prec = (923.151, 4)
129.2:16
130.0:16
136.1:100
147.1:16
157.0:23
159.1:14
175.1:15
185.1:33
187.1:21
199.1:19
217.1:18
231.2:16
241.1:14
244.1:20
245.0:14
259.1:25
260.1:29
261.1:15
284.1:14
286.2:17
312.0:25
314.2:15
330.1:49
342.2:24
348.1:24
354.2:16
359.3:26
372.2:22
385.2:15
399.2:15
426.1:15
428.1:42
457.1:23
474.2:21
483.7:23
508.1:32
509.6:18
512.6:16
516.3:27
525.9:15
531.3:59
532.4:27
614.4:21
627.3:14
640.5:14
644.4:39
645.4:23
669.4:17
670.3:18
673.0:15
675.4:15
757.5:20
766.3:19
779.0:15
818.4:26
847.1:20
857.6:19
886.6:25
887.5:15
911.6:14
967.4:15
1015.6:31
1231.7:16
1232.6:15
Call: no reliable match
Observed mass: 3688.575 Da

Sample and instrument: Origin (species): Mus musculus. Acquisition instrument: Orbitrap Fusion Lumos. The fragment scans are low resolution (about ±0.5 m/z).